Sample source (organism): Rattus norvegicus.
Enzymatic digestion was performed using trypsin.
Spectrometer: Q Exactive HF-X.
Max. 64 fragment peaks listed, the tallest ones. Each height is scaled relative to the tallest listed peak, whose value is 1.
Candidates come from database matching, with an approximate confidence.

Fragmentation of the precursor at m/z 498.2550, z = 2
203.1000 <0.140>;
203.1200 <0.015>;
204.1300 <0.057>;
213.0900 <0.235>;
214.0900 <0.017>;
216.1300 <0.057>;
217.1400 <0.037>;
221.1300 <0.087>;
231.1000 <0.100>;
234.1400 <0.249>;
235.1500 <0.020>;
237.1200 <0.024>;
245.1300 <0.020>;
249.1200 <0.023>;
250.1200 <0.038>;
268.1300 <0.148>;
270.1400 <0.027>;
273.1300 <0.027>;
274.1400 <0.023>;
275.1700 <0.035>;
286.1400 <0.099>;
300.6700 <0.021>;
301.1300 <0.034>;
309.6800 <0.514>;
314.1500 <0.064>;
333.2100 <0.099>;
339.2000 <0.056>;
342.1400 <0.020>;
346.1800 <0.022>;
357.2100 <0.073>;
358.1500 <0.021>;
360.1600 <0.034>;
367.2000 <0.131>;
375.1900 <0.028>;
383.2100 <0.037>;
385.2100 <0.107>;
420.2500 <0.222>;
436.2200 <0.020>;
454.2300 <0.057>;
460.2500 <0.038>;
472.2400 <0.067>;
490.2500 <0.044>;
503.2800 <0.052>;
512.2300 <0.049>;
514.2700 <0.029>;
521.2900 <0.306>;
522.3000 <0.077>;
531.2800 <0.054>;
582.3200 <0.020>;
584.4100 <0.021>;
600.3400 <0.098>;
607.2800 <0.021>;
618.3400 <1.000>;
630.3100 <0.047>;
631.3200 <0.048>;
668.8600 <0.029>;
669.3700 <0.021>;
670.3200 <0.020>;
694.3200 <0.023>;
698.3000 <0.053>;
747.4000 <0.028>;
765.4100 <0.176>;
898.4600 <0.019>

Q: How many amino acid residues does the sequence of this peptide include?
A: The peptide has 9 residues.

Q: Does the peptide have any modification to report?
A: No, nothing to report.

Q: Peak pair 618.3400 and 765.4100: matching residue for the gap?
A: The gap equals 147.0700 and corresponds to phenylalanine (F), which has a residue mass of 147.0684.

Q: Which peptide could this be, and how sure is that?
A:
- ETFPTSVSK, 99%

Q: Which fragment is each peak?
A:
203.10,a2
213.09,b2-H2O
216.13,y2-H2O
231.10,b2
245.13,internal-FP
249.12,internal-TF
268.13,internal-PTS-H2O
274.14,internal-SVS
286.14,internal-PTS
300.67,y6-H2O++
309.68,y6++
333.21,y3
360.16,b3-H2O
383.21,y7++
385.21,internal-PTSV
420.25,y4
472.24,internal-PTSVS
503.28,y5-H2O
521.29,y5
600.34,y6-H2O
618.34,y6
747.40,y7-H2O
765.41,y7

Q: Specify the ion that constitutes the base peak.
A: m/z 618.3400 is y6: the last 6 residues (PTSVSK), charge 1+.

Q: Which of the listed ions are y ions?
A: y3, y4, y5, y6 and y7.

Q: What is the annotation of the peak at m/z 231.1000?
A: The annotation at m/z 231.1000 is b2, which stands for the first 2 residues (ET), charge 1+.

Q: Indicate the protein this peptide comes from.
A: UDP-glucuronosyltransferase 2B17 (Ugt2b17, P08542), residues 75 to 83; the same sequence is also encoded elsewhere (other genes: 4).